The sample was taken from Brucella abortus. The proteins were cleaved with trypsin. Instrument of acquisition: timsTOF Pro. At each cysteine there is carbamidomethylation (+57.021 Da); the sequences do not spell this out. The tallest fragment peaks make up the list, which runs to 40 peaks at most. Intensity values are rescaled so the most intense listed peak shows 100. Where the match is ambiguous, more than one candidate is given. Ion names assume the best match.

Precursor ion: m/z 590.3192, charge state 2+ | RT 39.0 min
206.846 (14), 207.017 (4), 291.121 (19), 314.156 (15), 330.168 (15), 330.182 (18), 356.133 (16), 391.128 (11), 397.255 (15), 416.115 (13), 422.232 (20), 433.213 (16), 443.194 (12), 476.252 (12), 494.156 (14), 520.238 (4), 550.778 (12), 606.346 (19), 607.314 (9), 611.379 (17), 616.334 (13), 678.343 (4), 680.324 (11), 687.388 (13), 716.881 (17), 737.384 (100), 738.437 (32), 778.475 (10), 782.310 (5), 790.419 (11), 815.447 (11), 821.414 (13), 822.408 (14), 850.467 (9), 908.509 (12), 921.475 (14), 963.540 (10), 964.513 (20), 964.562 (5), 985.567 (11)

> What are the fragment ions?
422.232 = y4; 606.346 = y6 +LA; 737.384 = y7 +M; 850.467 = y8 +L; 963.540 = y9 +L; 330.168 = b3 +TDL

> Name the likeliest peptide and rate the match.
TDLLMLATSSK
Estimated confidence: very high, 99%

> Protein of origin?
Urease operon 23 kDa accessory protein (BruAb1_0348, Q57F36), residues 63 to 73.